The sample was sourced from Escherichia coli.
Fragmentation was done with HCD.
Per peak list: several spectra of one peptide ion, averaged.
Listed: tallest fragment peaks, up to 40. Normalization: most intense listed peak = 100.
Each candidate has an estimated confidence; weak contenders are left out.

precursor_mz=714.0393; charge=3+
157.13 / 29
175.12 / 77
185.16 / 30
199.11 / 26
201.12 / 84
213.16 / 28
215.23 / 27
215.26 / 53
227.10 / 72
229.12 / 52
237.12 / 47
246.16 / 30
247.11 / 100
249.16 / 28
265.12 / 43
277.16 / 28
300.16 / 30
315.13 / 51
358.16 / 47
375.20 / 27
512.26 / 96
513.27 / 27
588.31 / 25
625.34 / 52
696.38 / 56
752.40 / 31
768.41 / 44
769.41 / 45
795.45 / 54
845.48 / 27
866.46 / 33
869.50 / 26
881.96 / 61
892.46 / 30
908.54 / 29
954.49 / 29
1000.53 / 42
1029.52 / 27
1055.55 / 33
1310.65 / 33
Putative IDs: {"YTLPELLDNSQQLIHEAR": "likely, 70%", "YTLPELLDNAQQ(+15.99)LIHEAR": "unlikely, 20%"}
Marked peaks for the first candidate: b2-H2O at 247.11; y4 at 512.26; y1 at 175.12; y15(2+) at 881.96; y5 at 625.34; a2 at 237.12; b2 at 265.12; y11 at 1310.65; y2 at 246.16; y4 M+1 at 513.27; y3 at 375.20; y15(3+) at 588.31